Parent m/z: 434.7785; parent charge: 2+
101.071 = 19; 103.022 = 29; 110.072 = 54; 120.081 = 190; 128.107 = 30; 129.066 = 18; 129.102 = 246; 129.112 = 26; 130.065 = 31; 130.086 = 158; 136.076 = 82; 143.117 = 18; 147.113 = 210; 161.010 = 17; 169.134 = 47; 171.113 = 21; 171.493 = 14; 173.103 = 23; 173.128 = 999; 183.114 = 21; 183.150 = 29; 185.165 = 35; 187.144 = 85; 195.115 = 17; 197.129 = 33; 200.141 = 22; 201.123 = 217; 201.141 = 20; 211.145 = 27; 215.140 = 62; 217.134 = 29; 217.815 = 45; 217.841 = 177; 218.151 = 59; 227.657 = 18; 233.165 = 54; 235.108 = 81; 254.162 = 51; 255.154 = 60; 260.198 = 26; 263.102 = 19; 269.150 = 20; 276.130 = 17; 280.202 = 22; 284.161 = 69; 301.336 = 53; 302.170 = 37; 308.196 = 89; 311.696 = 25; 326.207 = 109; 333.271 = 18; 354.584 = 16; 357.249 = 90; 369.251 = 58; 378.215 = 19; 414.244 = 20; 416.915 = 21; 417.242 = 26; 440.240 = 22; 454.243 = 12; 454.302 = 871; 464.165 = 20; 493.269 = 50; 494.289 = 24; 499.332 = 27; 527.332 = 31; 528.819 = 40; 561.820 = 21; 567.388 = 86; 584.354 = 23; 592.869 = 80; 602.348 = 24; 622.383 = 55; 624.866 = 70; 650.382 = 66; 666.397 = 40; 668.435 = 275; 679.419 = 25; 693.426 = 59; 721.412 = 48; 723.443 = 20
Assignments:
m/z 129.102: y1-H2O
m/z 130.086: y1-NH3
m/z 147.113: y1
m/z 173.128: a2
m/z 183.114: b2-H2O
m/z 183.150: internal LP-CO
m/z 187.144: internal LT-CO
m/z 195.115: internal PP
m/z 197.129: internal LT-H2O
m/z 201.123: b2
m/z 211.145: internal LP
m/z 215.140: internal LT
m/z 227.657: y4^2+
m/z 260.198: y2
m/z 284.161: b3-H2O
m/z 302.170: b3
m/z 308.196: internal LPP
m/z 326.207: y6-NH3^2+
m/z 357.249: y3
m/z 454.302: y4
m/z 567.388: y5
m/z 668.435: y6
Likeliest peptide: SLTLPPIK, 99%
Formula: C41H73N9O11
Calculated monoisotopic mass: 867.5430 Da
Cleavages seen: 6 of 7
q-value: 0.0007
From protein: [Pyruvate dehydrogenase (acetyl-transferring)] kinase isozyme 2, mitochondrial (Pdk2, Q9JK42)
Location: 267-274
Organism: Mus musculus
Precursor neutral mass: 867.542 Da
Peptide ends: one end was not made by the enzyme
Order not shown by the fragments: S1-L2

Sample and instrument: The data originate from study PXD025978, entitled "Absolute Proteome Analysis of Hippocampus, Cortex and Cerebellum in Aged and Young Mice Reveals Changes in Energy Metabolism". The specimen is from Mus musculus. Digestion protease: trypsin. Which instrument and fragmentation? Q Exactive HF and HCD.